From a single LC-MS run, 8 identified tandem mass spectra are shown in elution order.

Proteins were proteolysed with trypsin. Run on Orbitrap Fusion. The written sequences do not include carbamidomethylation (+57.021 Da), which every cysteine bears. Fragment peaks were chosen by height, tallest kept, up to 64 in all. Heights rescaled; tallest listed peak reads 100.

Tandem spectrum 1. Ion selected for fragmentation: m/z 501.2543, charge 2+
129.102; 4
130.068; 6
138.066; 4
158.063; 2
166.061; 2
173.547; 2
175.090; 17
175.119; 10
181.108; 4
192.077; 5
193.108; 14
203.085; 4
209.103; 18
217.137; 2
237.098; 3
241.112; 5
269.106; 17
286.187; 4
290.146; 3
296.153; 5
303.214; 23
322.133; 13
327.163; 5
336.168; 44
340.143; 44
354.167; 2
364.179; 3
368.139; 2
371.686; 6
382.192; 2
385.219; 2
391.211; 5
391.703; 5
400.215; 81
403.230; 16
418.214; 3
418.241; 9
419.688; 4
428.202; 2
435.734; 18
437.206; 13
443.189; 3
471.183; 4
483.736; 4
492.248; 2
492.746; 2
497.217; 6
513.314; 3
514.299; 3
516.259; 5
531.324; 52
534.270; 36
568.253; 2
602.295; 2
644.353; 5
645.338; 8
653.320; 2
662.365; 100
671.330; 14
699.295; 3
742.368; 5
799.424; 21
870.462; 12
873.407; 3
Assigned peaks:
  303.214 y2
  418.241 y3
  531.324 y4
  662.365 y5
  799.424 y6
  400.215 y6++
  870.462 y7
  435.734 y7++
  203.085 b2
  340.143 b3
  471.183 b4
  699.295 b6
  428.202 b7++
  129.102 y1-H2O
  286.187 y2-NH3
  513.314 y4-H2O
  514.299 y4-NH3
  644.353 y5-H2O
  645.338 y5-NH3
  391.211 y6-H2O++
  391.703 y6-NH3++
  322.133 b3-H2O
  419.688 b7-NH3++
  175.090 a2
  443.189 a4
  492.248 p-H2O++
  492.746 p-NH3++
  181.108 int AH-CO
  209.103 int AH
  241.112 int HM-CO
  269.106 int HM
  382.192 int HMI
  385.219 int IDR
  497.217 int HMID
  516.259 int MIDR
Match: MAHMIDRK (confidence 99%)
Monoisotopic mass: 1000.4946 Da
Error: -0.6 ppm

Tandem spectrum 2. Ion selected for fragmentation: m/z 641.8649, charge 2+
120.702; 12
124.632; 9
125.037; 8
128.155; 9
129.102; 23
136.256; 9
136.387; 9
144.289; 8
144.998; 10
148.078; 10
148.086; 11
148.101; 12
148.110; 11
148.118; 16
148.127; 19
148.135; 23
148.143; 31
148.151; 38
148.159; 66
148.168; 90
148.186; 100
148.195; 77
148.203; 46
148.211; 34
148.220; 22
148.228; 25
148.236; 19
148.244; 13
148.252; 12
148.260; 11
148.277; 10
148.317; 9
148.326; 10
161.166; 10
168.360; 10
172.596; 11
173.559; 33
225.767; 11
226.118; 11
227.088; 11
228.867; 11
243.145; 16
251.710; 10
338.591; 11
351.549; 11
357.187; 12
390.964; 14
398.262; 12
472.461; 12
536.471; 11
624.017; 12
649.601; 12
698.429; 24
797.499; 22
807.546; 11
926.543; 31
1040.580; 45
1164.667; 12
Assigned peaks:
  698.429 y6
  797.499 y7
  926.543 y8
  1040.580 y9
  243.145 b2
  357.187 b3
  129.102 y1-H2O
  226.118 b2-NH3
Match: NKNEVAINRPK (confidence 90%)
Monoisotopic mass: 1281.7153 Da
Error: -0.1 ppm

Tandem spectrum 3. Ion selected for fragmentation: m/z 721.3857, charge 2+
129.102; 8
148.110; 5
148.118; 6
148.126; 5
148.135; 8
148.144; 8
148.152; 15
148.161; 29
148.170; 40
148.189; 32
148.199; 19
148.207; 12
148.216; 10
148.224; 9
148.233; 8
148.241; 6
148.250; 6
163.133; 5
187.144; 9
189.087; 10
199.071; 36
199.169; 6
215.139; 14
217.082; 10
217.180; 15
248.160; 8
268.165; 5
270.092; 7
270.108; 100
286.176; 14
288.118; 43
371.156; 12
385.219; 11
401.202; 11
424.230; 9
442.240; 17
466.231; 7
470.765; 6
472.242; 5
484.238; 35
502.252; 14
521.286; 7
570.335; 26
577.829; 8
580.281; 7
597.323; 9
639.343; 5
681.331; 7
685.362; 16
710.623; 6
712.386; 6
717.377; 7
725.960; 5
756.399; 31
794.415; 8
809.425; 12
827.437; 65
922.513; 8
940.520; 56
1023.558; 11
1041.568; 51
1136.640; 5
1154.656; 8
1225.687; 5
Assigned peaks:
  248.160 y2
  385.219 y3
  442.240 y4
  570.335 y5
  685.362 y6
  756.399 y7
  827.437 y8
  940.520 y9
  470.765 y9++
  1041.568 y10
  521.286 y10++
  1154.656 y11
  577.829 y11++
  1225.687 y12
  217.082 b2
  288.118 b3
  401.202 b4
  502.252 b5
  129.102 y1-H2O
  424.230 y4-H2O
  809.425 y8-H2O
  922.513 y9-H2O
  1023.558 y10-H2O
  1136.640 y11-H2O
  199.071 b2-H2O
  270.108 b3-H2O
  484.238 b5-H2O
  597.323 b6-H2O
  189.087 a2
  712.386 p-H2O++
  187.144 int LT-CO
  215.139 int LT
  268.165 int TAL-H2O
  286.176 int TAL
Match: DTALTIAADKGHTK (confidence 99%)
Monoisotopic mass: 1440.7573 Da
Error: -0.3 ppm

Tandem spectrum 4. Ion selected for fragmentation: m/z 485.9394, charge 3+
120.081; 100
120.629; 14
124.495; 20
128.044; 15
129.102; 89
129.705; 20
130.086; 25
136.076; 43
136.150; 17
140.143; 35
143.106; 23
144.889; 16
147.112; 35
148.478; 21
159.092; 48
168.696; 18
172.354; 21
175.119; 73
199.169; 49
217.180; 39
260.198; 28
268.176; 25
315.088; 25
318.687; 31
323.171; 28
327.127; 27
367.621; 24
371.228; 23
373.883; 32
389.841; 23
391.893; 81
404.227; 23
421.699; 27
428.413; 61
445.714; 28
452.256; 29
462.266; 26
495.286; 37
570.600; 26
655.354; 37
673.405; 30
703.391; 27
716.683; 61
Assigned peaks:
  147.112 y1
  260.198 y2
  673.405 y5
  143.106 b2++
  655.354 b6
  129.102 y1-H2O
  130.086 y1-NH3
  371.228 y3-NH3
  268.176 b2-NH3
  159.092 imm(W)
Match: KRPSADQWVQLK (confidence 90%)
Monoisotopic mass: 1454.7994 Da
Error: -2.1 ppm

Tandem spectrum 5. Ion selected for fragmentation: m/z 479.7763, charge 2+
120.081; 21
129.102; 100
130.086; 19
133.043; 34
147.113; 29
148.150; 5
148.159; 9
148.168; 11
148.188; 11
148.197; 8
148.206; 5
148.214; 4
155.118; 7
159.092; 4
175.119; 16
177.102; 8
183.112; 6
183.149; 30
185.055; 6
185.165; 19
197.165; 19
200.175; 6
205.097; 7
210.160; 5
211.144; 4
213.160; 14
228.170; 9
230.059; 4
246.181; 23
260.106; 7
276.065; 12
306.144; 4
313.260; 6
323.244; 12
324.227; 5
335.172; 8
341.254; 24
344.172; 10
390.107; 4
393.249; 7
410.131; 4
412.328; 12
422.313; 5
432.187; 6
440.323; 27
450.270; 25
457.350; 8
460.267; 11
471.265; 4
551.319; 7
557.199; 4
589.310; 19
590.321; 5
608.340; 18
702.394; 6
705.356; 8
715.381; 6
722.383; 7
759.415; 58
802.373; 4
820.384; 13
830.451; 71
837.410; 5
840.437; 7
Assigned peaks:
  175.119 y1
  460.267 y3
  589.310 y4
  702.394 y5
  759.415 y6
  830.451 y7
  344.172 y2-NH3
  183.112 b2-NH3
  471.265 p-NH3++
  159.092 imm(W)
Match: KAGIEVWR (confidence 99%)
Monoisotopic mass: 957.5396 Da
Error: -1.6 ppm

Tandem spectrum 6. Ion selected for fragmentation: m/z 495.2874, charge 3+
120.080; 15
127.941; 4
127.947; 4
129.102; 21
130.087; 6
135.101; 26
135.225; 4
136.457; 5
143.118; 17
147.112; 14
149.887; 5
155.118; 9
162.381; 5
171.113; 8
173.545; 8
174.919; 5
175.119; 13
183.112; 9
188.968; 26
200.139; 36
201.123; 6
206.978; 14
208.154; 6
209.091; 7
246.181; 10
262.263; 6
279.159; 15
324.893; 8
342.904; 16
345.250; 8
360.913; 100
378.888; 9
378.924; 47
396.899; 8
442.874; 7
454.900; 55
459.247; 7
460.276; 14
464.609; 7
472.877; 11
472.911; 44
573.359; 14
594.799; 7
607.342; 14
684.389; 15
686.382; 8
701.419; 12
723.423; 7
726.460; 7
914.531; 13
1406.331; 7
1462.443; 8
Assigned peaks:
  147.112 y1
  246.181 y2
  345.250 y3
  460.276 y4
  573.359 y5
  701.419 y6
  914.531 y8
  129.102 y1-H2O
  130.087 y1-NH3
  684.389 y6-NH3
  200.139 a2
Match: NIDKVNVQLDVVK (confidence 99%)
Monoisotopic mass: 1482.8406 Da
Error: -0.1 ppm

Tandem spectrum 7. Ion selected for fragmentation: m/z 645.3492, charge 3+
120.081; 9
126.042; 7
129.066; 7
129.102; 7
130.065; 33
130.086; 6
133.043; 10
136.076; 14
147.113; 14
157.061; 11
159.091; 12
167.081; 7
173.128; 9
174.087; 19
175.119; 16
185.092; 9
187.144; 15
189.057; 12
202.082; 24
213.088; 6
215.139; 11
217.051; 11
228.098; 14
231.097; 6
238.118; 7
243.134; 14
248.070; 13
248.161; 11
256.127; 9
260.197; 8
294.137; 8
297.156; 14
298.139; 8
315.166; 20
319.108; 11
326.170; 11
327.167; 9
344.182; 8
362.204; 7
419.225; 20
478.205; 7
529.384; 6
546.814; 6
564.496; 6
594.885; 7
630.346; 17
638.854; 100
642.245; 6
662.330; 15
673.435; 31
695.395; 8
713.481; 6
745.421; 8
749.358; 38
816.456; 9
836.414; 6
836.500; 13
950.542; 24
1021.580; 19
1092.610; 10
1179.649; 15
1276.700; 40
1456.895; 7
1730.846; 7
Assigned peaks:
  175.119 y1
  529.384 y4
  673.435 y6
  836.500 y7
  950.542 y8
  1021.580 y9
  1092.610 y10
  546.814 y10++
  1179.649 y11
  1276.700 y12
  638.854 y12++
  695.395 y13++
  202.082 b2
  315.166 b3
  630.346 y12-NH3++
  297.156 b3-H2O
  298.139 b3-NH3
  174.087 a2
  167.081 int PS-H2O
  185.092 int PS
  187.144 int TL-CO
  213.088 int ET-H2O
  215.139 int TL
  231.097 int ET
  238.118 int PSA-H2O
  243.134 int LE
  256.127 int PSA
  326.170 int LET-H2O
  327.167 int PSAA
  344.182 int LET
  136.076 imm(Y)
Match: NSLETLPSAANYGSLLKR (confidence 99%)
Monoisotopic mass: 1933.0269 Da
Error: -0.6 ppm

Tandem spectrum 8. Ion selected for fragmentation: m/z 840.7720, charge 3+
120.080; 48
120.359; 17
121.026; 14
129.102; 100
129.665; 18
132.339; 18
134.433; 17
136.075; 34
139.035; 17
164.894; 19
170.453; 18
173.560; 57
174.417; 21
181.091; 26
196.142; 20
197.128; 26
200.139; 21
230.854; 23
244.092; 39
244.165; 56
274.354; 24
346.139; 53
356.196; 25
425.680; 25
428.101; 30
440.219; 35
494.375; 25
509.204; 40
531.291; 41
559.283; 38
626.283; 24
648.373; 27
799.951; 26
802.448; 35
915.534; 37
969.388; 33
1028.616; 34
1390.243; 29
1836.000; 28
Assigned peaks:
  244.165 y2
  648.373 y6
  802.448 y8
  915.534 y9
  1028.616 y10
  626.283 b5
  129.102 y1-H2O
  346.139 b3-H2O
  509.204 b4-H2O
  440.219 int QDPV
  120.080 imm(F)
  136.075 imm(Y)
Match: DFTYVAQDPVDQLLLGPAYGIPK (confidence 90%)
Monoisotopic mass: 2519.2948 Da
Error: -0.2 ppm